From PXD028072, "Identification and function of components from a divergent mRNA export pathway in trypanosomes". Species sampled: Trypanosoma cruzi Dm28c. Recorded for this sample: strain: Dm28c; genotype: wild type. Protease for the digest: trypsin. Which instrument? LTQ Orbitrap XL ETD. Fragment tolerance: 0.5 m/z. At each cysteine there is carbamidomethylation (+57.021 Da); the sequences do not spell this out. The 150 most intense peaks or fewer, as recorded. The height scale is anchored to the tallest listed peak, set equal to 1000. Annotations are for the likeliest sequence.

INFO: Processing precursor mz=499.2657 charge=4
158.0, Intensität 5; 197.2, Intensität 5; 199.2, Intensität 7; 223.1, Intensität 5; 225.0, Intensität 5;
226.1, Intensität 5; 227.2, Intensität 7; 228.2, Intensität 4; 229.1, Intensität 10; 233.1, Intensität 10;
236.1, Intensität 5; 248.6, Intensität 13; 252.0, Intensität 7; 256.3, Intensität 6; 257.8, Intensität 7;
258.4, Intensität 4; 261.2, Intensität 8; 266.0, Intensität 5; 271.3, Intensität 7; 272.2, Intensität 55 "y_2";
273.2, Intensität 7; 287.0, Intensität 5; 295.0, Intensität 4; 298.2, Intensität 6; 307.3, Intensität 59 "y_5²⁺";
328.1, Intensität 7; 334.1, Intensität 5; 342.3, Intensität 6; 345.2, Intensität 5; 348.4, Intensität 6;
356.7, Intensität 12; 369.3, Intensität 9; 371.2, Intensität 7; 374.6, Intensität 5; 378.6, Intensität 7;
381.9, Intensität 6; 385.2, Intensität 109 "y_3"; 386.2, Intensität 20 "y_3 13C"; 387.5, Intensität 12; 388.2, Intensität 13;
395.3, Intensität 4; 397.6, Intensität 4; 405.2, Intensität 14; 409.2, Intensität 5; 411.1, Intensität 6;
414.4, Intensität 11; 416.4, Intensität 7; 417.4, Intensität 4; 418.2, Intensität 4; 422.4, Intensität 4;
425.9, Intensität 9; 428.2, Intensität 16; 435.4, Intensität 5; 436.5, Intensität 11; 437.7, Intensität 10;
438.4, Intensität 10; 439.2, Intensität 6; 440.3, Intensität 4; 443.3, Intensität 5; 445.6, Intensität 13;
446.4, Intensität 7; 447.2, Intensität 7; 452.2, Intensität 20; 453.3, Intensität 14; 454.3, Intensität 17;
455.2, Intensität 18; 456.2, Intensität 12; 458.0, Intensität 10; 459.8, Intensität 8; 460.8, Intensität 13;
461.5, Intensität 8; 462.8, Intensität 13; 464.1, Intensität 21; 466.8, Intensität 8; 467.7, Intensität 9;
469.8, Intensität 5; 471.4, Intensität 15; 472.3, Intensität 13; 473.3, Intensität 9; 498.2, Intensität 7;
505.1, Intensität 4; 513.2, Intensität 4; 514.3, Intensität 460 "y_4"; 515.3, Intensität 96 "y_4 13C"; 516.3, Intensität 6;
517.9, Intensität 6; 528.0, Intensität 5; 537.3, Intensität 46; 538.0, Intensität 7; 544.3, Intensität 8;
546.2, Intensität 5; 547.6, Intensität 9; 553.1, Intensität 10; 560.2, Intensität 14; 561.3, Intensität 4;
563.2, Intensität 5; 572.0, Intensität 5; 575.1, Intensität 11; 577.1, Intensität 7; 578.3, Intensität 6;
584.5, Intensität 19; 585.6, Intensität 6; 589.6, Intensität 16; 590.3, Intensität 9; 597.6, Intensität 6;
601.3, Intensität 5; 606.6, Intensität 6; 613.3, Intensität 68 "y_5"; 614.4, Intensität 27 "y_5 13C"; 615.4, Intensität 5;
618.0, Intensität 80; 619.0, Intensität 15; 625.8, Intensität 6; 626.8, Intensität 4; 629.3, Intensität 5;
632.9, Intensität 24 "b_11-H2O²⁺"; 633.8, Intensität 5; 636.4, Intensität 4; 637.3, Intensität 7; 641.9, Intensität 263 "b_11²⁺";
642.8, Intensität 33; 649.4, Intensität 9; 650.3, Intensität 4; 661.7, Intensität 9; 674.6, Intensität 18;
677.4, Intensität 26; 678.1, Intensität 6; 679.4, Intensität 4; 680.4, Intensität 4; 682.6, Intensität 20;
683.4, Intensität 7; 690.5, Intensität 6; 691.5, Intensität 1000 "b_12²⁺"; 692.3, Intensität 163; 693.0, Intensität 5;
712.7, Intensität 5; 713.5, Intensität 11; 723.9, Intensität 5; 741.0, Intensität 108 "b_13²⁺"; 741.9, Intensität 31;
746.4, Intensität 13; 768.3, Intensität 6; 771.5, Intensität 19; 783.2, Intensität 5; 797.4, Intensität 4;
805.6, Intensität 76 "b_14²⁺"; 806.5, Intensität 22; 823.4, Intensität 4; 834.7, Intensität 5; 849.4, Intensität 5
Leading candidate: KDTKYPVGFMDVVEIPR (highly likely)
Mods: none; Formula: C91H144N22O26S; Calculated monoisotopic mass: 1993.0343 Da; Precursor mass error: -0.3 ppm; Matched intensity: 62%; Bond coverage: 5 of 16; Source protein: 40S ribosomal protein S4 (rpS4-3, O62594); Protein positions: 75-91; Species: Trypanosoma cruzi; Observed mass: 1993.034 Da